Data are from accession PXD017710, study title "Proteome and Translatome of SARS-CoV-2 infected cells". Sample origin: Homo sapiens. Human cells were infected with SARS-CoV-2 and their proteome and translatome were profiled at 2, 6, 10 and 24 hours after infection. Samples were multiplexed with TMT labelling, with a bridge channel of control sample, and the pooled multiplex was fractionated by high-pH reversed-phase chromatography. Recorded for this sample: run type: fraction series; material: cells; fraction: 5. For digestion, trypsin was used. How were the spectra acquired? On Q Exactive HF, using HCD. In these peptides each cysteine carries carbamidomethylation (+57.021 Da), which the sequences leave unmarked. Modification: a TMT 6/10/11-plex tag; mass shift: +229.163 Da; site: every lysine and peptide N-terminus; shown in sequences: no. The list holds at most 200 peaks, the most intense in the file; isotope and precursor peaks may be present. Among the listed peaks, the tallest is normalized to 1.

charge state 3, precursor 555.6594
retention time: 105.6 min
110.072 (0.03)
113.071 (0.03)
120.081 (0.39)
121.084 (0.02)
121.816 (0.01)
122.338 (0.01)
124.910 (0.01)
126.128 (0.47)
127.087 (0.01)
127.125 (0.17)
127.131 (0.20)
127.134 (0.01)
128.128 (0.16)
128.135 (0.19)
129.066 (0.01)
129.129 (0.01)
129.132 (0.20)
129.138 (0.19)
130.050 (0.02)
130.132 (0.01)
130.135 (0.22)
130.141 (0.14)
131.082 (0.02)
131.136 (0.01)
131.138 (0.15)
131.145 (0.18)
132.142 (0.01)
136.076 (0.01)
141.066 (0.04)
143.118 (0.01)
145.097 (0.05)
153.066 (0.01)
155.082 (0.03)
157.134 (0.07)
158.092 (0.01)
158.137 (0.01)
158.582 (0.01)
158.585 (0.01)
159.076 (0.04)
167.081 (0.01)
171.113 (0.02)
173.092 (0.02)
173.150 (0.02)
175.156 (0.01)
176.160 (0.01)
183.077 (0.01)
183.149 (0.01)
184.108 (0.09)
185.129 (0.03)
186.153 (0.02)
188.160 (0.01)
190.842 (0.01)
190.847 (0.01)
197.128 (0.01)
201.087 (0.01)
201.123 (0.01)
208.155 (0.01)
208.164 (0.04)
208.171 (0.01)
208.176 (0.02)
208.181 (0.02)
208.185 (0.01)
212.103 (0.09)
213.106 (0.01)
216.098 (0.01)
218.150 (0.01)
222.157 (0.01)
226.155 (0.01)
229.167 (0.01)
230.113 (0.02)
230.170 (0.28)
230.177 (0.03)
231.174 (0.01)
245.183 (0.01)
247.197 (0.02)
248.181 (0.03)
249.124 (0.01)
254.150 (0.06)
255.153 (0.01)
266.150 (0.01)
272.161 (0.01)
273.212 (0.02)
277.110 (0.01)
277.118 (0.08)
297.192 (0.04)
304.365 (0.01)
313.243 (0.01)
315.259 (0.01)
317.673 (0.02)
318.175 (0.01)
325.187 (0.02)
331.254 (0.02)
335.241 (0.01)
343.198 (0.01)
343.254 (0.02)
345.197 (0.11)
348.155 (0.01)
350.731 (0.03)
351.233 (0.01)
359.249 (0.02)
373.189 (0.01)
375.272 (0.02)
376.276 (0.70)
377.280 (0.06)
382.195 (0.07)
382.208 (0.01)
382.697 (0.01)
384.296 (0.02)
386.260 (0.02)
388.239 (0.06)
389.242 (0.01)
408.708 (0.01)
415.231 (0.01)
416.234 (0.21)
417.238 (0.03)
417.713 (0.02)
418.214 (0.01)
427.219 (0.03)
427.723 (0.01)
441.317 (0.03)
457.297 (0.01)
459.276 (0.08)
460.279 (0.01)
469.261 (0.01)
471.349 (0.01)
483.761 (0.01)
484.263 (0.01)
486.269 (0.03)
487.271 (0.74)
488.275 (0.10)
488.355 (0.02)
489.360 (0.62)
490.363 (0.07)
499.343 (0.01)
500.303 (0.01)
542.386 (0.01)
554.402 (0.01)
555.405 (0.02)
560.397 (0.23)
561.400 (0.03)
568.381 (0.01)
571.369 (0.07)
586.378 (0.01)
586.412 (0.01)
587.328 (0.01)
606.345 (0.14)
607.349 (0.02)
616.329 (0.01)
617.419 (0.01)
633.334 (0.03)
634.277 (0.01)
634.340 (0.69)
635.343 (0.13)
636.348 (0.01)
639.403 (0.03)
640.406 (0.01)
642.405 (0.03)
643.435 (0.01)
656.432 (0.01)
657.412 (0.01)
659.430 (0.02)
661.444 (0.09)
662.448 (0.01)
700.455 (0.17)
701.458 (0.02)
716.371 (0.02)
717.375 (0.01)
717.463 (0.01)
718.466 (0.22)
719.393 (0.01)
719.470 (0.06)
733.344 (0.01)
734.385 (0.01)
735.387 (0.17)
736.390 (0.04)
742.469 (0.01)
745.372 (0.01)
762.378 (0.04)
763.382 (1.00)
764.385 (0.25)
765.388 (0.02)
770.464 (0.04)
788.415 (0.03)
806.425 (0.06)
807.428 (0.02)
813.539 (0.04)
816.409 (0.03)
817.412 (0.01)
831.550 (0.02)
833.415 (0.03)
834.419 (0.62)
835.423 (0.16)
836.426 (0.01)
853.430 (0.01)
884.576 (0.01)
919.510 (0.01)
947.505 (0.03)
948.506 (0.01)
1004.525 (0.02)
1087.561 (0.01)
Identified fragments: y1 = 376.28 | y2 = 489.36 | y2 2+ = 245.18 | y3 = 560.40 | y4 = 661.44 | y5 = 718.47 | y6 = 831.55 | b1 = 345.20 | b2 = 416.23 | b3 = 487.27 | b4 = 634.34 | b5 = 763.38 | b6 = 834.42 | b7 = 947.51 | b8 = 1004.53 | y1-NH3 = 359.25 | y2-H2O = 471.35 | y3-H2O = 542.39 | y4-H2O = 643.44 | y5-H2O = 700.46 | y5-H2O 2+ = 350.73 | y6-H2O = 813.54 | y7-H2O = 884.58 | b3-H2O = 469.26 | b4-H2O = 616.33 | b5-H2O = 745.37 | b6-H2O = 816.41 | b9-H2O = 1087.56 | a2 = 388.24 | a3 = 459.28 | a4 = 606.35 | a5 = 735.39 | a6 = 806.43 | a7 = 919.51 | internal GT-CO = 131.08 | internal GT-H2O = 141.07 | internal LG-CO = 143.12 | internal TA-CO = 145.10 | internal TA-H2O = 155.08 | internal AL-CO = 157.13 | internal GT = 159.08 | internal LG = 171.11 | internal TA = 173.09 | internal EA-H2O = 183.08 | internal AL = 185.13 | internal EA = 201.09 | internal GTA-H2O = 212.10 | internal GTA = 230.11 | internal FE-CO = 249.12 | internal LGT-H2O = 254.15 | internal LGT = 272.16 | internal FE = 277.12 | internal ALGT = 343.20 | internal AFE = 348.16 | imm. F = 120.08 | tag ion = 230.17 | tag reporter = 126.13 | tag reporter = 127.13 | tag reporter = 127.13 | tag reporter = 127.13 | tag reporter = 128.13 | tag reporter = 128.14 | tag reporter = 129.13 | tag reporter = 129.13 | tag reporter = 129.14 | tag reporter = 130.13 | tag reporter = 130.14 | tag reporter = 130.14 | tag reporter = 131.14 | tag reporter = 131.14 | tag reporter = 131.15 | imm. F M+1 = 121.08 | tag reporter M+1 = 132.14 | internal AL-CO M+1 = 158.14 | internal GTA-H2O M+1 = 213.11 | tag ion M+1 = 231.17 | internal LGT-H2O M+1 = 255.15 | y5-H2O 2+ M+1 = 351.23 | y1 M+1 = 377.28 | a2 M+1 = 389.24 | b2 M+1 = 417.24 | a3 M+1 = 460.28 | b3 M+1 = 488.28 | y2 M+1 = 490.36 | y3 M+1 = 561.40 | a4 M+1 = 607.35 | b4 M+1 = 635.34 | b4 M+2 = 636.35 | y4 M+1 = 662.45 | y5-H2O M+1 = 701.46 | y5 M+1 = 719.47 | a5 M+1 = 736.39 | b5 M+1 = 764.39 | b5 M+2 = 765.39 | a6 M+1 = 807.43 | b6-H2O M+1 = 817.41 | b6 M+1 = 835.42 | b6 M+2 = 836.43 | b7 M+1 = 948.51
Sequence: DAAFEALGTALK, 99%
PTMs: only the fixed ones
Theoretical neutral mass: 1663.9551 Da
Error: +0.8 ppm
Backbone bonds with an ion: 11 of 11
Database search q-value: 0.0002
Source protein: Cytoskeleton-associated protein 5 (CKAP5, Q14008)
Taxon: Homo sapiens
Order not shown by the fragments: none